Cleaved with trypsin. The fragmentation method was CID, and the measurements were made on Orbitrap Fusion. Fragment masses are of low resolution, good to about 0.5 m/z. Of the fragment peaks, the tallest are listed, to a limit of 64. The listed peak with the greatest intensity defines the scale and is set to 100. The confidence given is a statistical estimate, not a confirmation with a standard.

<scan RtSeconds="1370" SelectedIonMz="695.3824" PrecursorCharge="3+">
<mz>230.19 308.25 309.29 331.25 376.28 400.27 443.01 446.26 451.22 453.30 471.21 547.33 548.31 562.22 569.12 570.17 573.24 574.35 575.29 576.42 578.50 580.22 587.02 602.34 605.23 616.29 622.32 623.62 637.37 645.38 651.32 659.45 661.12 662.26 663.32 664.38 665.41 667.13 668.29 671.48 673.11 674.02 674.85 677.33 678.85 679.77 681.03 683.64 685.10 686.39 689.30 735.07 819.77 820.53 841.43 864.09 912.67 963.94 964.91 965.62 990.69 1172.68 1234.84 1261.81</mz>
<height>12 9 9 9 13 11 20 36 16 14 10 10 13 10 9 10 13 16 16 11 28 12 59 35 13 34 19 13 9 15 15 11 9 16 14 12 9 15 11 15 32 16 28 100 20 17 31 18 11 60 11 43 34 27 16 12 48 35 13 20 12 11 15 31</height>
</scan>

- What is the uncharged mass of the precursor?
  2083.125 Da = 3 × (m/z − 1.00728).

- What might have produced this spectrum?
  (tmt)-TDK(ac)PGAAPPSTEERK(tmt) (confidence 0.95)

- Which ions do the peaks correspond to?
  {"y11(2+)": 686.39, "y8(2+)": 587.02, "b7": 912.67, "y12(2+)": 735.07, "b2": 446.26, "y13(2+)": 819.77, "b3": 616.29, "y9(2+)": 622.32, "b6": 841.43, "y1": 376.28, "y8": 1172.68, "b1": 331.25}

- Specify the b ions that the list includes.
  b1, b2, b3, b6 and b7.

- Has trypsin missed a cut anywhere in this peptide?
  Cleavage did not occur after R14; the total is 1.

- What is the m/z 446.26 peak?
  m/z 446.26 corresponds to b2, i.e. the first 2 residues (TD), charge 1+.

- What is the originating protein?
  Mediator of RNA polymerase II transcription subunit 12 (MED12, Q93074), residues 1769 to 1783.